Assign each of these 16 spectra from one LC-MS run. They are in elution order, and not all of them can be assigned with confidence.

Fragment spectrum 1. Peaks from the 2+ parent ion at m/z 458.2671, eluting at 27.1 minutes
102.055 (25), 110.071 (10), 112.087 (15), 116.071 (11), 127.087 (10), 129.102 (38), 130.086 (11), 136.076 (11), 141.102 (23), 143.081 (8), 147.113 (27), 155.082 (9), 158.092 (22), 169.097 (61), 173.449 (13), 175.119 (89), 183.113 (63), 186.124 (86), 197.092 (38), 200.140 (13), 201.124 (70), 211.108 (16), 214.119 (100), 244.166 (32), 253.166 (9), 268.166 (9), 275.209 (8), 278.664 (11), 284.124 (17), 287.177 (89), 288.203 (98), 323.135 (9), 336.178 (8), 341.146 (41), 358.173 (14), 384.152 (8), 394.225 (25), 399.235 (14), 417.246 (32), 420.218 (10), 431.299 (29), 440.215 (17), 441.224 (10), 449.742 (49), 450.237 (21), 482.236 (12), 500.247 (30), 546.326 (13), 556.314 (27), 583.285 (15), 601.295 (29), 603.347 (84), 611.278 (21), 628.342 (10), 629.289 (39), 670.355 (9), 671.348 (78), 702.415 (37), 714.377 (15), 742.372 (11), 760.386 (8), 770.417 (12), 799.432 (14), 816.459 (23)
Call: VNVGDK(+57.02)VK
Est. probability: 75%
Also possible: none
Ions assigned: {"129.102": "y1-H2O", "130.086": "y1-NH3", "147.113": "y1", "186.124": "a2", "197.092": "b2-NH3", "214.119": "b2", "358.173": "internal GDK(+57.02)", "431.299": "y3", "546.326": "y4", "603.347": "y5", "670.355": "b6", "702.415": "y6", "799.432": "y7-NH3", "816.459": "y7"}

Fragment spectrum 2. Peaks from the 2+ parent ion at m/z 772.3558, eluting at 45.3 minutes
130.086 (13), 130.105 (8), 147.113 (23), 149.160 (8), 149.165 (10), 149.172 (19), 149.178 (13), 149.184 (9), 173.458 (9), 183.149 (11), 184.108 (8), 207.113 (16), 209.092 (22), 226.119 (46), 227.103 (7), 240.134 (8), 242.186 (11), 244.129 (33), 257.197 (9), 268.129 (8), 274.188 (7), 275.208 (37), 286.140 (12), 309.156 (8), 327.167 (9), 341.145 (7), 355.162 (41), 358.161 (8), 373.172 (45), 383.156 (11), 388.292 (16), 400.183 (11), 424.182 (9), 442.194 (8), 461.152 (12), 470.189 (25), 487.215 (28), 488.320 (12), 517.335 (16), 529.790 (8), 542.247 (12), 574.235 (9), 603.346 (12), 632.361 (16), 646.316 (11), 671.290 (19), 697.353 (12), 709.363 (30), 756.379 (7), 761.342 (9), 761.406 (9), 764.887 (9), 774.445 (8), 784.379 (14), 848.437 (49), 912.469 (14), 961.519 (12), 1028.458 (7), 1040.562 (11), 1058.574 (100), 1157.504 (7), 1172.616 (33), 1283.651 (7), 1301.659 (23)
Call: FSDGSDFNAN(+0.98)NVKK
Est. probability: 70%
Also possible: none
Ions assigned: {"130.086": "y1-NH3", "147.113": "y1", "207.113": "a2", "257.197": "y2-H2O", "275.208": "y2", "488.320": "y4", "603.346": "y5"}

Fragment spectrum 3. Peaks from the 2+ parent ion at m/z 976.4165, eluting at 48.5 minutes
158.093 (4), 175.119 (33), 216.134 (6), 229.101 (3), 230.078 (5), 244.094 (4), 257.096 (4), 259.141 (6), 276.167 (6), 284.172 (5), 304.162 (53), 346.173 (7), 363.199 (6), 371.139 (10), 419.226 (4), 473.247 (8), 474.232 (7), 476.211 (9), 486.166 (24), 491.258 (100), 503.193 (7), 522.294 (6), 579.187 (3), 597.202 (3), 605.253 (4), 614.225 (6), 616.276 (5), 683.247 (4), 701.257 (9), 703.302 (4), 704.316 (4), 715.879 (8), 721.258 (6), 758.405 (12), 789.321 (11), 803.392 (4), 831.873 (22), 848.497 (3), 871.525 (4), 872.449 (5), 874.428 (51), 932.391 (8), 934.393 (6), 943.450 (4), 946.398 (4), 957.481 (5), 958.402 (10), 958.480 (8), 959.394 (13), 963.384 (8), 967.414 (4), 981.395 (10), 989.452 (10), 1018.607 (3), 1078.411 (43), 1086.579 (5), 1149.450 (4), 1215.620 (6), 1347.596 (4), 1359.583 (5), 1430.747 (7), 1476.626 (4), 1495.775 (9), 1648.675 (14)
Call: SSDC(+57.02)RDLEN(+0.98)AVVEGDER
Est. probability: 99%
Also possible: none
Bond coverage: 10 of 16
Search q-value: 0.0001
Order not shown by the fragments: S1-D3, C4-D6, L7-E8, G14-D15
Ions assigned: {"158.093": "y1-NH3", "175.119": "y1", "304.162": "y2", "476.211": "y4", "605.253": "y5", "704.316": "y6", "721.258": "b6", "803.392": "y7", "831.873": "y14^2", "874.428": "y8", "963.384": "b8", "967.414": "parent-H2O^2", "989.452": "y9", "1078.411": "b9", "1149.450": "b10", "1347.596": "b12", "1476.626": "b13", "1648.675": "b15"}

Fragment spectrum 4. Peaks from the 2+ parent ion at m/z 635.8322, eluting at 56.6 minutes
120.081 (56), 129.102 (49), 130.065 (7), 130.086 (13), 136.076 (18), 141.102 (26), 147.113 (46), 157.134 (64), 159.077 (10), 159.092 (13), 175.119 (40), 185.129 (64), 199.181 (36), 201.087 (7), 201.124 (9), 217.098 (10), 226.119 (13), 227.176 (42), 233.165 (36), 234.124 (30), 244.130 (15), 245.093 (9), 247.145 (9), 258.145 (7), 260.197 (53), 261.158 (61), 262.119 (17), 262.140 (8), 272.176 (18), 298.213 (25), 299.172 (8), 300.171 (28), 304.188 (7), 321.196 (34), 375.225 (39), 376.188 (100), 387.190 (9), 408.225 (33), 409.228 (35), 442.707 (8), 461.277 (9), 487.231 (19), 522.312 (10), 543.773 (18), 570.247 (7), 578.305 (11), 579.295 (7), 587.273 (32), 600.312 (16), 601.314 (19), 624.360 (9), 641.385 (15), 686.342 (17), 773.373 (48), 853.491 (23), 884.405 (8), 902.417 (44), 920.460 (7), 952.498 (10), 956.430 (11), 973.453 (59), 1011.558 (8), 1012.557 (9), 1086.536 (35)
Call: AILAESVSMH(+57.02)R
Est. probability: 70%
Also possible: none
Ions assigned: {"157.134": "a2", "175.119": "y1", "185.129": "b2", "298.213": "b3", "387.190": "y6^2", "442.707": "y7-H2O^2", "487.231": "y8^2", "543.773": "y9^2", "570.247": "y4-NH3", "587.273": "y4", "600.312": "y10^2", "686.342": "y5", "773.373": "y6", "884.405": "y7-H2O", "902.417": "y7", "956.430": "y8-NH3", "973.453": "y8", "1086.536": "y9"}

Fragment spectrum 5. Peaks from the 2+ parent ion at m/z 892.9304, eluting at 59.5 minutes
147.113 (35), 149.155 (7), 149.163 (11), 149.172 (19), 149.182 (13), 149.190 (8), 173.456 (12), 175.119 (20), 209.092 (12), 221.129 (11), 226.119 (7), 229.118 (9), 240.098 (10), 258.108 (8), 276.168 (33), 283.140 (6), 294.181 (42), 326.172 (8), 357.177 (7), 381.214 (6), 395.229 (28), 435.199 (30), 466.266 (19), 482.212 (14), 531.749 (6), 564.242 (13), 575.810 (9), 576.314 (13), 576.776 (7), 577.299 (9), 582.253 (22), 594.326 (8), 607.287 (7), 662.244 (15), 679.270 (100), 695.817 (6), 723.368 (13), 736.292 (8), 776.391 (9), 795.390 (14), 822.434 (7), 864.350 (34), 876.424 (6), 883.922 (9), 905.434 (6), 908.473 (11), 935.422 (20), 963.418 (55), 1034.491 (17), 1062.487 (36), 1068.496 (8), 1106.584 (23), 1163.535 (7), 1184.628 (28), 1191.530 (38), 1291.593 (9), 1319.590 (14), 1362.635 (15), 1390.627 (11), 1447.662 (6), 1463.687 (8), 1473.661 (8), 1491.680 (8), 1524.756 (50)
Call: RYDEN(+0.98)GQVVEQATFK
Est. probability: 99%
Also possible: none
Bond coverage: 12 of 14
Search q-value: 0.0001
Order not shown by the fragments: R1-D3
Ions assigned: {"147.113": "y1", "229.118": "internal VE", "240.098": "internal EQ-H2O", "258.108": "internal EQ", "294.181": "y2", "357.177": "internal VEQ", "395.229": "y3", "435.199": "b3", "466.266": "y4", "482.212": "b8^2", "531.749": "b9^2", "564.242": "b4", "576.314": "y5-H2O", "577.299": "y5-NH3", "594.326": "y5", "662.244": "b5-NH3", "679.270": "b5", "695.817": "b12^2", "723.368": "y6", "736.292": "b6", "822.434": "y7", "864.350": "b7", "883.922": "parent-H2O^2", "935.422": "a8", "963.418": "b8", "1034.491": "a9", "1062.487": "b9", "1106.584": "y10", "1163.535": "a10", "1191.530": "b10", "1291.593": "a11", "1319.590": "b11", "1362.635": "a12", "1390.627": "b12", "1447.662": "y13-H2O", "1463.687": "a13", "1473.661": "b13-H2O", "1491.680": "b13"}

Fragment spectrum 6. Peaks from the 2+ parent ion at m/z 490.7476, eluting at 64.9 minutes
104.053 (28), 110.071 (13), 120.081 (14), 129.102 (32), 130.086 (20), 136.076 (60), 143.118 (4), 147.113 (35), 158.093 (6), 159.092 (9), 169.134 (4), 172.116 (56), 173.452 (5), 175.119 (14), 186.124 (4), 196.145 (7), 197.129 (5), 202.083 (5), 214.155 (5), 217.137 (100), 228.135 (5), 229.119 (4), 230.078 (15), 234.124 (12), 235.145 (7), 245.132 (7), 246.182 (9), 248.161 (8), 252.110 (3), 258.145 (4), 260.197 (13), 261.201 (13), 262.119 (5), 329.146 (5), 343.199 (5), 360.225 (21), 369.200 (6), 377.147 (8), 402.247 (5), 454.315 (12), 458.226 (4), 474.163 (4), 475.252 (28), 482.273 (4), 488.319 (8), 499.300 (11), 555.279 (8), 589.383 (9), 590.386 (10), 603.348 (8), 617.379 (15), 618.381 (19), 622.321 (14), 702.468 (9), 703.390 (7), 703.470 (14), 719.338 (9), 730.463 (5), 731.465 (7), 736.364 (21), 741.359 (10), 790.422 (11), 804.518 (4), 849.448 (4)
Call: MINFN(+0.98)NVK
Est. probability: 98%
Also possible: none
Bond coverage: 7 of 7
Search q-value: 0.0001
Order not shown by the fragments: none
Ions assigned: {"104.053": "Imm-M", "120.081": "Imm-F", "129.102": "y1-H2O", "130.086": "y1-NH3", "147.113": "y1", "217.137": "a2", "245.132": "b2", "246.182": "y2", "329.146": "internal N(+0.98)NV", "343.199": "y3-NH3", "360.225": "y3", "377.147": "internal NFN(+0.98)", "458.226": "y4-NH3", "475.252": "y4", "622.321": "y5", "719.338": "y6-NH3", "736.364": "y6", "849.448": "y7"}

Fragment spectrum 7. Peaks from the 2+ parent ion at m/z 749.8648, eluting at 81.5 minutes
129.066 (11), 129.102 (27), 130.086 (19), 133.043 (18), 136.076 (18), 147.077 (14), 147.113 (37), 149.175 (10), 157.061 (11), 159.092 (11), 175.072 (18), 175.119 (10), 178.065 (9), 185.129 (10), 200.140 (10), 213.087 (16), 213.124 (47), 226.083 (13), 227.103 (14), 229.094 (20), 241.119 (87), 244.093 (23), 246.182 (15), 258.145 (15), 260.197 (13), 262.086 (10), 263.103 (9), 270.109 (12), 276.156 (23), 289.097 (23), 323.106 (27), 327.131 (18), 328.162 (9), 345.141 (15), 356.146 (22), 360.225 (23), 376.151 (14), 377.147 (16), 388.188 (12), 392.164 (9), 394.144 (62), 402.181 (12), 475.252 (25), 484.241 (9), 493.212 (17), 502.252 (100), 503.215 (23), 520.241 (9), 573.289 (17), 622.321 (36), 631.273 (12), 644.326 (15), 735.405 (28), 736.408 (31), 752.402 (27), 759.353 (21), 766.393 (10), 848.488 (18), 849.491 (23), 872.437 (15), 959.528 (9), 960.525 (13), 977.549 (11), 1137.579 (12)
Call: SSSTC(+57.02)QLLFN(+0.98)NVK
Est. probability: 90%
Also possible: SSSTC(+57.02)QLLFNN(+0.98)VK - 5%
Positional isomers that this scan does not fully resolve.
Bond coverage: 8 of 12
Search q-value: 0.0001
Order not shown by the fragments: S3-Q6
Ions assigned (first sequence): {"129.102": "y1-H2O", "130.086": "y1-NH3", "133.043": "Imm-C(cam)", "147.077": "a2", "147.113": "y1", "157.061": "b2-H2O", "175.072": "b2", "244.093": "b3-H2O", "246.182": "y2", "345.141": "b4-H2O", "360.225": "y3", "377.147": "internal FN(+0.98)N", "402.181": "internal C(+57.02)QL", "475.252": "y4", "622.321": "y5", "735.405": "y6", "848.488": "y7", "959.528": "y8-NH3"}

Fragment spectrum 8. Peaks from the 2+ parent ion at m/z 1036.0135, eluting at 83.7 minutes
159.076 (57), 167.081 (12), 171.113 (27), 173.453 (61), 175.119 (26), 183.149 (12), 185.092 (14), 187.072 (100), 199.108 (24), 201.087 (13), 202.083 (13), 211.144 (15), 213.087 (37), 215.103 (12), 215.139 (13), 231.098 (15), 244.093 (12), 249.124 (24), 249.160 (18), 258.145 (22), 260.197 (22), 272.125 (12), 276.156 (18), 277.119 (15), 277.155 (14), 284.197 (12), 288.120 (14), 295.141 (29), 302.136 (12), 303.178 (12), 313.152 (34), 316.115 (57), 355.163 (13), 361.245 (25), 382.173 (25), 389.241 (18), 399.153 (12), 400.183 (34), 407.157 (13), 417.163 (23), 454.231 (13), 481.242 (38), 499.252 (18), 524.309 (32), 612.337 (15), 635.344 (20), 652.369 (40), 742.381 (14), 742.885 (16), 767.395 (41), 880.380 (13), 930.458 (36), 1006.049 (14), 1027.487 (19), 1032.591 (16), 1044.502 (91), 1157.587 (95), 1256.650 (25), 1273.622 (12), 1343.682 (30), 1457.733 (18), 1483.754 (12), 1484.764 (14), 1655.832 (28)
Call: VGVDTDPLNNHNLEYLEK picked at isotope +1
Est. probability: 60%
Also possible: none
Ions assigned: {"258.145": "y2-H2O", "276.156": "y2", "389.241": "y3", "454.231": "b5-H2O", "742.381": "y12^2", "742.885": "y12^2+i", "1273.622": "y10", "1483.754": "y12", "1484.764": "y12+i"}

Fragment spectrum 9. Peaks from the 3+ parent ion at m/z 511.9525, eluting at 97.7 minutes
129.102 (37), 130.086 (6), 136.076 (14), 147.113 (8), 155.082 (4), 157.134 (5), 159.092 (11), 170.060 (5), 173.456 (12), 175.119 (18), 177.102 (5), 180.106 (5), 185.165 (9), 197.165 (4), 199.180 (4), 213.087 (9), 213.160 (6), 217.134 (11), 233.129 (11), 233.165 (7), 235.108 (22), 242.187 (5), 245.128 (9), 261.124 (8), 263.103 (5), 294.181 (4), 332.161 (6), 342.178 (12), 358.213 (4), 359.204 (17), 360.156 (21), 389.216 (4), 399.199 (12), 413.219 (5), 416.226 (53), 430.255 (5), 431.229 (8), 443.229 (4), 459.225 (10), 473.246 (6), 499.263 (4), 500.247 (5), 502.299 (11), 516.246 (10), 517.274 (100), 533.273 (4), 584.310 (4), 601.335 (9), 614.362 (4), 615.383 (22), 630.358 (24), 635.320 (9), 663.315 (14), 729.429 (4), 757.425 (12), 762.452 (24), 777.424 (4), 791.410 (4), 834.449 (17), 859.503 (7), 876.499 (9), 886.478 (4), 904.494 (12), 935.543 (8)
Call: KIPN(+0.98)FVGFITGPSR
Est. probability: 95%
Also possible: none
Bond coverage: 9 of 13
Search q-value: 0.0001
Order not shown by the fragments: K1-I2, P3-F5, P12-S13
Ions assigned: {"155.082": "internal GP", "175.119": "y1", "180.106": "y3^2", "213.087": "internal PN(+0.98)", "235.108": "internal N(+0.98)F-CO", "242.187": "b2", "245.128": "y2-NH3", "263.103": "internal N(+0.98)F", "342.178": "y3-NH3", "359.204": "y3", "360.156": "internal PN(+0.98)F", "389.216": "y7^2", "399.199": "y4-NH3", "416.226": "y4", "459.225": "internal PN(+0.98)FV", "499.263": "y5-H2O", "500.247": "y5-NH3", "516.246": "internal PN(+0.98)FVG", "517.274": "y5", "584.310": "b5-NH3", "601.335": "b5", "630.358": "y6", "663.315": "internal PN(+0.98)FVGF", "729.429": "a7", "757.425": "b7", "777.424": "y7", "834.449": "y8", "876.499": "a8", "886.478": "b8-H2O", "904.494": "b8"}

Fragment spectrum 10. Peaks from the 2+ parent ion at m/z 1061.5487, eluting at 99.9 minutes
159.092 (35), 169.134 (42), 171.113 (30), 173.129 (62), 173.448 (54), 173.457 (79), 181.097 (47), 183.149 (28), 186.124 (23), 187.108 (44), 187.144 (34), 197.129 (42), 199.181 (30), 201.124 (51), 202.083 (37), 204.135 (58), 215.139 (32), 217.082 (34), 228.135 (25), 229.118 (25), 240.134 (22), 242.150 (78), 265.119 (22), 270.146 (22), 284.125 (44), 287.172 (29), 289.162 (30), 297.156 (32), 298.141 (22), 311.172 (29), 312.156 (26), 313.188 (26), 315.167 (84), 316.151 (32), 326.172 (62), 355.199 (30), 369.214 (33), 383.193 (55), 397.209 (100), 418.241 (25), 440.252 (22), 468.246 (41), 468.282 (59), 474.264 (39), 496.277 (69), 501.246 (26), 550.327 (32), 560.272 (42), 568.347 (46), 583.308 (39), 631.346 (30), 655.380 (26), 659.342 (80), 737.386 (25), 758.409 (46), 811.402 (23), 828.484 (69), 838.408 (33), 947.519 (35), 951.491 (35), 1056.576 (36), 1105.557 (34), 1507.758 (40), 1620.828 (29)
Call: NSLWLNNNTILFSADRDK picked at isotope +1
Est. probability: 90%
Also possible: none
Bond coverage: 7 of 17
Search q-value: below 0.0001
Order not shown by the fragments: N1-S2, N6-I10, F12-D15, R16-K18
Ions assigned: {"159.092": "Imm-W", "202.083": "b2", "287.172": "a3", "297.156": "b3-H2O", "298.141": "b3-NH3", "315.167": "b3", "418.241": "y3", "501.246": "b4", "838.408": "y7", "951.491": "y8", "1507.758": "y13", "1620.828": "y14"}

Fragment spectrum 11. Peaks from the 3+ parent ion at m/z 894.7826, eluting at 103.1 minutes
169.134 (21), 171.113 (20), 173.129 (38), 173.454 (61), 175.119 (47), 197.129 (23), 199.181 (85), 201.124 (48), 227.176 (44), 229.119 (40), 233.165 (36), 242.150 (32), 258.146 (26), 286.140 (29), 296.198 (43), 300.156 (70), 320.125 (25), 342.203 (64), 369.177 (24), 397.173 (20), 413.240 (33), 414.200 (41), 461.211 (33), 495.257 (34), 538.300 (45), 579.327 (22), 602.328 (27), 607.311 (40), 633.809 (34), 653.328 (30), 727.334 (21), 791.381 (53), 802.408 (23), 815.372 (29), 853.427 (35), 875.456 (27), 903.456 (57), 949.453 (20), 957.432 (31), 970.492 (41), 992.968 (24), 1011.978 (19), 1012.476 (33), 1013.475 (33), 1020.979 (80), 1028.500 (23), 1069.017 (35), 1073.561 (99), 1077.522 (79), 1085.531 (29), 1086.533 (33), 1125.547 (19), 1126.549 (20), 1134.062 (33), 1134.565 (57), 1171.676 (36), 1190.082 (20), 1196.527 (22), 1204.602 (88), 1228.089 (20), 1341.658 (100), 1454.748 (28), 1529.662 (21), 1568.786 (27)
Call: N(+0.98)GIQILGSSLDSIDTAEDRDRFEK picked at isotope +2
Est. probability: 90%
Also possible: none
Bond coverage: 7 of 23
Order not shown by the fragments: N1-I3, G7-D11, S12-D14, T15-D20, R21-K24
Ions assigned: {"258.146": "a3", "286.140": "b3", "397.173": "b4-NH3", "414.200": "b4", "579.327": "y4", "633.809": "y10^2", "791.381": "y13^2", "1011.978": "y18-H2O^2", "1012.476": "y18-H2O^2+i", "1020.979": "y18^2", "1069.017": "y19-NH3^2", "1077.522": "y19^2", "1125.547": "y20-NH3^2", "1134.062": "y20^2", "1134.565": "y20^2+i", "1568.786": "b16-H2O"}

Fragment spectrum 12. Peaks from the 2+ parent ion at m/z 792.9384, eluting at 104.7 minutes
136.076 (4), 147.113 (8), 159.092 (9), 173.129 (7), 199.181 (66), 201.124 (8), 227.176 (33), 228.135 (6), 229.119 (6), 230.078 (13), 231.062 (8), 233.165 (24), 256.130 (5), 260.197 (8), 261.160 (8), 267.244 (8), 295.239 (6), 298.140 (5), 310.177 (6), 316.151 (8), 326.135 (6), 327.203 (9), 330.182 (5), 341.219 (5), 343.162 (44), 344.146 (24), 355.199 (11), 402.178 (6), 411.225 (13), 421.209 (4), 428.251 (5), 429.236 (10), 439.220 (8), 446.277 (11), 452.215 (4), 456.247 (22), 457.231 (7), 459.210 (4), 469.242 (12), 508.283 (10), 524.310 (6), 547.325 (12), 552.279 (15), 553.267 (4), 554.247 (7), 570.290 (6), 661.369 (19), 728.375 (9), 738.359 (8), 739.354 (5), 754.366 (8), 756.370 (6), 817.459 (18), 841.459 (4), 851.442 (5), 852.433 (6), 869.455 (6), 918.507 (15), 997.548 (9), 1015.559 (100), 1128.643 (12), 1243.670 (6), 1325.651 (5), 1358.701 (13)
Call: ILN(+0.98)DLPTGVNTWLK
Est. probability: 65%
Also possible: ILNDLPTGVNTWLK picked at isotope +1 - 25%; LLN(+0.98)DLPTGVNTWLK - 5%
Ions assigned (first sequence): {"147.113": "y1", "159.092": "Imm-W", "199.181": "a2", "201.124": "internal LN(+0.98)-CO", "227.176": "b2", "229.119": "internal LN(+0.98)", "231.062": "internal N(+0.98)D", "256.130": "internal PTG", "260.197": "y2", "344.146": "internal LN(+0.98)D", "355.199": "internal PTGV", "402.178": "internal NTW", "429.236": "a4", "439.220": "b4-H2O", "446.277": "y3", "457.231": "b4", "469.242": "internal PTGVN", "508.283": "y9^2", "547.325": "y4", "570.290": "internal PTGVNT", "661.369": "y5", "817.459": "y7", "918.507": "y8", "997.548": "y9-H2O", "1015.559": "y9", "1128.643": "y10", "1243.670": "y11", "1358.701": "y12"}

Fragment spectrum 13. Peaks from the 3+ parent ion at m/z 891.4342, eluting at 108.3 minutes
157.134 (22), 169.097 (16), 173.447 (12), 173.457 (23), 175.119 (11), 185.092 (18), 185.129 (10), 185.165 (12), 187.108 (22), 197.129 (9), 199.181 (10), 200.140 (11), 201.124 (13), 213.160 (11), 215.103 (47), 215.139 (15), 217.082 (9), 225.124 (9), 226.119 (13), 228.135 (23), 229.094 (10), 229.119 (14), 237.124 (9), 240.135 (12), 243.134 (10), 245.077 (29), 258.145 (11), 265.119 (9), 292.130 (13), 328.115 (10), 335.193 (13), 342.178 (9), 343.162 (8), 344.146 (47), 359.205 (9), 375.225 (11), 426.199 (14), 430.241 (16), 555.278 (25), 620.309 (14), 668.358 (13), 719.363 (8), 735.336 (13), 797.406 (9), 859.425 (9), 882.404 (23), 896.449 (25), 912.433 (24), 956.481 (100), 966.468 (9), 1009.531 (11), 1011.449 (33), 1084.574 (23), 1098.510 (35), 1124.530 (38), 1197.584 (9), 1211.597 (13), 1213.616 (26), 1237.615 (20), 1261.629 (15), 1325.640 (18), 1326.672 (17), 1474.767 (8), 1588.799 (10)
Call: VDETTYQMLDFLEKPSVNEAPSR picked at isotope +3
Est. probability: 90%
Also possible: none
Bond coverage: 10 of 22
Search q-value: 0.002
Order not shown by the fragments: V1-D2, T4-L9, D10-L12, S16-E19, P21-S22
Ions assigned: {"175.119": "y1", "187.108": "a2", "215.103": "b2", "342.178": "y3-NH3", "343.162": "internal VNE", "344.146": "b3", "359.205": "y3", "430.241": "y4", "859.425": "y8", "956.481": "y9", "1084.574": "y10", "1213.616": "y11", "1588.799": "y14"}

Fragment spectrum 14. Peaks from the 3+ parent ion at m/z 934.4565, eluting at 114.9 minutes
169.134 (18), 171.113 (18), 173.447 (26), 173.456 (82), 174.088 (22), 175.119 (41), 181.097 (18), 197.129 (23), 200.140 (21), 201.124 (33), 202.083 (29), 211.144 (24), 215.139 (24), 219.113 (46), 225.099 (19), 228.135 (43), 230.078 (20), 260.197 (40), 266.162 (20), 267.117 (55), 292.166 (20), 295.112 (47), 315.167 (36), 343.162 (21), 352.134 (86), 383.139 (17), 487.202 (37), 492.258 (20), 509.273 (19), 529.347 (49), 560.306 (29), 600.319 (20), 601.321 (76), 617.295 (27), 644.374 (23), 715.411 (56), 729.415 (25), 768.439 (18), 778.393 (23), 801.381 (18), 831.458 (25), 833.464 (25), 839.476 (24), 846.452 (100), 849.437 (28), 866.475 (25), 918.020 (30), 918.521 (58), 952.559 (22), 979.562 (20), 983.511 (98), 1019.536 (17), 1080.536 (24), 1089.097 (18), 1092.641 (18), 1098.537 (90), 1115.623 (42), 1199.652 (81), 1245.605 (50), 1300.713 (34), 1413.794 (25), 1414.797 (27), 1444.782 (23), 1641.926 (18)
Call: YMGYKPSPLSGFDLFN(+0.98)HMADIVAAR
Est. probability: 90%
Also possible: none
Bond coverage: 10 of 24
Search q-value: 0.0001
Order not shown by the fragments: Y1-M2, Y4-L14, I21-A24
Ions assigned: {"175.119": "y1", "267.117": "a2", "295.112": "b2", "352.134": "b3", "492.258": "y9^2", "529.347": "y5", "617.295": "internal PLSGFD", "644.374": "y6", "715.411": "y7", "846.452": "y8", "983.511": "y9", "1080.536": "y10-H2O", "1098.537": "y10", "1245.605": "y11"}

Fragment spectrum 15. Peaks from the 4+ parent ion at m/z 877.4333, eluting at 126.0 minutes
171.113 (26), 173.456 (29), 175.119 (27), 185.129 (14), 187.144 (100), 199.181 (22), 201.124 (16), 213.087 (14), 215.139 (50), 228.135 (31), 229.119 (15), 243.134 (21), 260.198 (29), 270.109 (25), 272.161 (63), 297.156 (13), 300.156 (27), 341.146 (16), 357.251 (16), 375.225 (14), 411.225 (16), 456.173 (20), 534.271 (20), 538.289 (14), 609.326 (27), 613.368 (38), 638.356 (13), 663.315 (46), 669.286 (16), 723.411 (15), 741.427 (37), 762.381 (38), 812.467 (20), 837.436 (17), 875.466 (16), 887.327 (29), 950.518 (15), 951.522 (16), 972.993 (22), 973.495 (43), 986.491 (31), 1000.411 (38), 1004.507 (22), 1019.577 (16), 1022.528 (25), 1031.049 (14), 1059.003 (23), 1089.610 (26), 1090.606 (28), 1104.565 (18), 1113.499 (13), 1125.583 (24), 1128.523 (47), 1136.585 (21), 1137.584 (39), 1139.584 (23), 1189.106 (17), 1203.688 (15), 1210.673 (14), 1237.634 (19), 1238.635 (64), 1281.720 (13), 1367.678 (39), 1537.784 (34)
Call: DRGGSLITADLALEFNRDVYAVPGDVFSEYSK picked at isotope +2
Est. probability: 45%
Also possible: none
Ions assigned: {"837.436": "b16^2", "972.993": "b18^2", "973.495": "b18^2+i", "986.491": "b10", "1022.528": "b19^2", "1128.523": "y10", "1139.584": "b21^2", "1189.106": "b22^2", "1237.634": "b23^2"}

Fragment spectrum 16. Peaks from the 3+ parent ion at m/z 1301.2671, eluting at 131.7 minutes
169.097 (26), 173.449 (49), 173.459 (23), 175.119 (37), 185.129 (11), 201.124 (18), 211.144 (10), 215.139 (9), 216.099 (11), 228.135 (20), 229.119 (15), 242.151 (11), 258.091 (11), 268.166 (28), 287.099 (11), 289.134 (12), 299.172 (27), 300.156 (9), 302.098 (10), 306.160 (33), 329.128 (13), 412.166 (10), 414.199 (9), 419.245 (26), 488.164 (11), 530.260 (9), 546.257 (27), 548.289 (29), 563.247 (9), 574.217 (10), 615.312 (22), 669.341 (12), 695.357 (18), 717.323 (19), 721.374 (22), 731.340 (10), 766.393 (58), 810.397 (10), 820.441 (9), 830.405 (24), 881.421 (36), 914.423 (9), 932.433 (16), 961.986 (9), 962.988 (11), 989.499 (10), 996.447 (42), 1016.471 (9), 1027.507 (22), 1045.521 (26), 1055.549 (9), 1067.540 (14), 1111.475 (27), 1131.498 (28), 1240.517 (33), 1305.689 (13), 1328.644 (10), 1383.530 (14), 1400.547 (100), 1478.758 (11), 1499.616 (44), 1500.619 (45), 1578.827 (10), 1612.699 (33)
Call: IQGMGMSIGGIPAVYDGNLADDILVC(+57.02)EDDDAFEIMR picked at isotope +1
Est. probability: 85%
Also possible: IQGMGMSIGGIPAVYDGN(+0.98)LADDILVC(+57.02)EDDDAFEIMR - 5%
Deamidation and a 13C precursor both add about 1 Da.
Bond coverage: 17 of 35
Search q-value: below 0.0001
Order not shown by the fragments: I1-Q2, M4-G10, P12-I23
Ions assigned (first sequence): {"169.097": "internal PA", "175.119": "y1", "185.129": "internal LA", "201.124": "internal SI", "211.144": "internal IP", "228.135": "internal NL", "229.119": "internal DI", "242.151": "b2", "268.166": "internal GIP", "287.099": "internal DGN", "289.134": "y2-NH3", "299.172": "b3", "300.156": "internal LAD", "302.098": "internal ADD", "306.160": "y2", "414.199": "internal NLAD", "419.245": "y3", "546.257": "internal PAVYD", "548.289": "y4", "695.357": "y5", "766.393": "y6", "881.421": "y7", "914.423": "b10-H2O", "932.433": "b10", "996.447": "y8", "1027.507": "b11-H2O", "1045.521": "b11", "1111.475": "y9", "1240.517": "y10", "1383.530": "y11-NH3", "1400.547": "y11", "1499.616": "y12", "1500.619": "y12+i", "1612.699": "y13"}

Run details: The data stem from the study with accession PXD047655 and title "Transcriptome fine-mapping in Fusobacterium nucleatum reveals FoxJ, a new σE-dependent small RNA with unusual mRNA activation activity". The sample was obtained from Fusobacterium nucleatum subsp. nucleatum ATCC 23726. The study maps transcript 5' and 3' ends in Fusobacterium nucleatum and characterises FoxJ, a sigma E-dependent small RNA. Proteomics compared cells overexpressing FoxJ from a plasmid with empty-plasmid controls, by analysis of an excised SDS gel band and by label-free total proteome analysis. The protease here was trypsin. Precursors were fragmented using HCD; instrument: Orbitrap Fusion.